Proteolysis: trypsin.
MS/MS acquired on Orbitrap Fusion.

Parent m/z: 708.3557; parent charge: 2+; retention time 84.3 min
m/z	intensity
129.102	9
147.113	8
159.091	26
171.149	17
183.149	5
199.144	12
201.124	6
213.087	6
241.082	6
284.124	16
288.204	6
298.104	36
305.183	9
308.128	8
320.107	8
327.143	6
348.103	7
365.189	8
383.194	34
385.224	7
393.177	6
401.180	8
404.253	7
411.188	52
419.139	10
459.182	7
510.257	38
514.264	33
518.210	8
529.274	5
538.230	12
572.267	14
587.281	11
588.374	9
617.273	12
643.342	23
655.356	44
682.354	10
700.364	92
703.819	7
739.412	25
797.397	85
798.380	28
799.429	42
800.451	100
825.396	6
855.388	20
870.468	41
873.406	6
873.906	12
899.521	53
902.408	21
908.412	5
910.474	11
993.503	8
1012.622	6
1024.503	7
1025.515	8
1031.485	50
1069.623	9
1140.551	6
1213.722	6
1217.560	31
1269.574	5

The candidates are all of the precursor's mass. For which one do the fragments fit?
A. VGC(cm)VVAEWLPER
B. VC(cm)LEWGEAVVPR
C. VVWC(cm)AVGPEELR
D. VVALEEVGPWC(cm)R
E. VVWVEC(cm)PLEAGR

C, peptide VVWC(cm)AVGPEELR.

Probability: 0.99
Explained peaks:
* 700.364 = y6+
* 1031.485 = y9+
* 799.429 = y7+
* 870.468 = y8+
* 383.194 = int(VGPE)
* 1217.560 = y10+
* 159.091 = W immonium
* 643.342 = y5+
* 171.149 = a2+
* 284.124 = int(GPE)
* 199.144 = b2+
* 617.273 = b5+
* 419.139 = int(WC(cm)A)
* 682.354 = y6-H2O+
* 518.210 = int(VWC(cm)A)
* 385.224 = b3+
* 288.204 = y2+